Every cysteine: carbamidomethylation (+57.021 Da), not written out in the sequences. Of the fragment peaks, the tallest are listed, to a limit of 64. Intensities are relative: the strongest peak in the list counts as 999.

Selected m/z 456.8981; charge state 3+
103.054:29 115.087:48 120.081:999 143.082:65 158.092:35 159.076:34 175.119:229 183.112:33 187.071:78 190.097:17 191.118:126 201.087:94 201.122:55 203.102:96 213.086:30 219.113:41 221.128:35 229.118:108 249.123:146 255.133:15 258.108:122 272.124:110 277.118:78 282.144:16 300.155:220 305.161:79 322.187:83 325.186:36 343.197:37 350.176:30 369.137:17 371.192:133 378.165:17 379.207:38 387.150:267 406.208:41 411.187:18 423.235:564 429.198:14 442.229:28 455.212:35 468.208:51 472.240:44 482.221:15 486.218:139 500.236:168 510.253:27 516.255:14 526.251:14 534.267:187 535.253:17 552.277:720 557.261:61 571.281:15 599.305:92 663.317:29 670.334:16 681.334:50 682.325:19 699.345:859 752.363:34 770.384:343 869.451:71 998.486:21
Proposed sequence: IDAAEVAFETFR
Confidence: very high, 99%
Mods: none
Formula: C62H93N15O20
Precursor error: +0.2 ppm
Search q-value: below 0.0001
From protein: Succinate-semialdehyde dehydrogenase (SMACR_00212, A0A8S9A7Z7)
Precursor neutral mass: 1367.672 Da
Stretches of unproven order: I1-D2
Peak assignments: int. AA-CO 115.087; F immonium 120.081; int. AA 143.082; y1-NH3 158.092; int. DA-CO 159.076; y1 175.119; int. DA 187.071; int. AF-CO 191.118; int. AE 201.087; a2 201.122; int. AF 219.113; int. TF-CO 221.128; b2 229.118; int. TF 249.123; int. DAA 258.108; int. AAE 272.124; int. FE 277.118; b3-H2O 282.144; b3 300.155; y2-NH3 305.161; y2 322.187; a4 343.197; y5++ 350.176; b4 371.192; int. FET 378.165; int. DAAE 387.150; y3-NH3 406.208; y3 423.235; a5 472.240; b5-H2O 482.221; b5 500.236; y4-H2O 534.267; y4-NH3 535.253; y4 552.277; b6 599.305; b7 670.334; y5-H2O 681.334; y5-NH3 682.325; y5 699.345; y6 770.384; y7 869.451; y8 998.486

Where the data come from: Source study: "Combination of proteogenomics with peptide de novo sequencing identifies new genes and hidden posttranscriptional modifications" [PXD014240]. The sample was prepared from Sordaria macrospora. Experimental condition: strain: R19027 (wild type); genotype: wild type; genome: PRJNA391581; material: mycelium; time: 7 days; medium: BMM liquid medium; method: trypsin digestion, pH 8. Protease used: trypsin.